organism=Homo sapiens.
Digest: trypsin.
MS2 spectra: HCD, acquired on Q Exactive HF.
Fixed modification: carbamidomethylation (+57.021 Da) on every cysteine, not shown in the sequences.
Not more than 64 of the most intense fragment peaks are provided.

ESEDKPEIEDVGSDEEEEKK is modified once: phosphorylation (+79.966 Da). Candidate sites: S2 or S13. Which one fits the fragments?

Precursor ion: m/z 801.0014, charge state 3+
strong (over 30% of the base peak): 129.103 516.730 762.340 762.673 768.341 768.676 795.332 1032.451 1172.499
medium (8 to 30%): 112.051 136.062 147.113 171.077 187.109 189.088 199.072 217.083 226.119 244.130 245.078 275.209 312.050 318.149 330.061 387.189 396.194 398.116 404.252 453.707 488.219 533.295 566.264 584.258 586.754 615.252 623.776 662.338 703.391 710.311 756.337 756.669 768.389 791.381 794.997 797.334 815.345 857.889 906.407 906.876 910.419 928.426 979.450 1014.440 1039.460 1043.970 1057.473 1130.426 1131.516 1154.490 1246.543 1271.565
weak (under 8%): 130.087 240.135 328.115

With the modification on S13 there is a fit to b7 at 815.345, y9 at 1130.426 and b10 at 1172.499; with it on S2 there is not. The position is S13, as in ESEDKPEIEDVGS[Phospho]DEEEEKK.

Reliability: 99%
Peaks accounted for:
p-H3PO4³⁺+i 768.676
y9-H3PO4 1032.451
p-NH3³⁺ 795.332
p-H3PO4³⁺ 768.341
y9-H3PO4²⁺ 516.730
b10 1172.499
y1-H2O 129.103
y10-H3PO4²⁺ 566.264
b8-H2O 910.419
b10-H2O 1154.490
y6 791.381
y15-H3PO4²⁺ 857.889
p-H2O³⁺ 794.997
y2 275.209
b7-H2O 797.334
y1 147.113
b2-H2O 199.072
internal ED 245.078
y9 1130.426
y8-H3PO4²⁺ 488.219
a2 189.088
y6²⁺ 396.194
b7 815.345
y5 662.338
b9 1057.473
y6-H2O²⁺ 387.189
b2 217.083
b10²⁺ 586.754
y7 906.407
y17-H3PO4²⁺ 979.450
y11-H3PO4 1246.543
internal DK 244.130
b8 928.426
y4 533.295
internal PEIED 584.258
y10-H3PO4 1131.516
b9-H2O 1039.460
y7²⁺ 453.707
y15²⁺ 906.876
y3 404.252
y18-H3PO4²⁺ 1043.970
y10²⁺ 615.252
y11-H3PO4²⁺ 623.776
b11 1271.565
b3-H2O 328.115
y1-NH3 130.087